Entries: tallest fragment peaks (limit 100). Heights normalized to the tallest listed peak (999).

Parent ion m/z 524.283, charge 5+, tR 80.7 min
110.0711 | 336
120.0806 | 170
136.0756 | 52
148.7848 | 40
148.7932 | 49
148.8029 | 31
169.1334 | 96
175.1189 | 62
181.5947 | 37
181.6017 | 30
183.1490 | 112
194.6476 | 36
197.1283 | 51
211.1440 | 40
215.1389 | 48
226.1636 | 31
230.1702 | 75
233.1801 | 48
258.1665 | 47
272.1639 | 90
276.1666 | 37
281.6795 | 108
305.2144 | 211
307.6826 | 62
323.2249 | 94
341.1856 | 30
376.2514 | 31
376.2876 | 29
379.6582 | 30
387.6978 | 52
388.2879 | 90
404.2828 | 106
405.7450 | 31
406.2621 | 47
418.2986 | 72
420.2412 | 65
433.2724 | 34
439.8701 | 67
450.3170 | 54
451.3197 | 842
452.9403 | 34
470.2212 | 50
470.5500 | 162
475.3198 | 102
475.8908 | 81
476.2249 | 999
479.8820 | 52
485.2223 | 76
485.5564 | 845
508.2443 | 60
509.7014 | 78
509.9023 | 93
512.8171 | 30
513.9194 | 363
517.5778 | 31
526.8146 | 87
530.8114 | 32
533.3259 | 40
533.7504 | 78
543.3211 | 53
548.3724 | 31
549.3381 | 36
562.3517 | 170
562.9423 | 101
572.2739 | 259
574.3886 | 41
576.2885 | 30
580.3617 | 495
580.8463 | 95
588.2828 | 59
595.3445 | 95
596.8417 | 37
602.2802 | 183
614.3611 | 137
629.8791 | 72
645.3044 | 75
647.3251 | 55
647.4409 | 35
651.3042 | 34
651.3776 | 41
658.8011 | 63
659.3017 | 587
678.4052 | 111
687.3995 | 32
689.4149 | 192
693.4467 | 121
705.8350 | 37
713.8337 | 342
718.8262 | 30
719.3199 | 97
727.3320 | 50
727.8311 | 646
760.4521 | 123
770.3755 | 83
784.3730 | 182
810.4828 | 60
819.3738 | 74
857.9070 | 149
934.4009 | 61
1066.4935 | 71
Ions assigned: 485.5564 b9+++ | 451.3197 y1 | 727.8311 b9++ | 659.3017 b8++ | 580.3617 y2 | 110.0711 imm. H | 572.2739 b11+++ | 305.2144 whole tag | 602.2802 b7++ | 784.3730 b10++ | 120.0806 imm. F | 562.3517 y2-H2O | 857.9070 b11++ | 614.3611 b3 | 693.4467 y3 | 183.1490 int. PL-CO | 281.6795 y2-H2O++ | 719.3199 b9-NH3++ | 272.1639 b2++ | 533.7504 b6++ | 1066.4935 b6 | 439.8701 b8+++ | 307.6826 b3++ | 543.3211 b2 | 136.0756 imm. Y | 387.6978 b4++ | 406.2621 b1 | 211.1440 int. PL | 226.1636 y1++ | 718.8262 b9-H2O++
Call: [TMTpro]-THAC[Carbamidomethyl]YEHNHIFPLLEK[TMTpro], very strong
PTMs: a TMTpro tag on the N-terminus, carbamidomethylation on C4 and a TMTpro tag on K16 | Molecular formula: C107[13C]14H183N27[15N]4O31S | Explained intensity: 52% | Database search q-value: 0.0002 | Source protein: Phenylalanine-4-hydroxylase (Pah, P16331) | Observed mass: 2616.379 Da

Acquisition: The sample material stems from Mus musculus. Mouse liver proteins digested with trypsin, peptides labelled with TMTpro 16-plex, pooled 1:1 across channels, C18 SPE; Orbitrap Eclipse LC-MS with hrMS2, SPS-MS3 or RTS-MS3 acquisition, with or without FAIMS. Sample details: material: liver; mixed channels: liver from 8 mouse strains (129S1/SvImJ, A/J, C57BL/6J, CAST/EiJ, NOD/ShiLtJ, NZO/HlLtJ, PWK/PhJ, WSB/EiJ). Peptides were produced with trypsin as the protease. Instrument = Orbitrap Eclipse; fragmentation = HCD.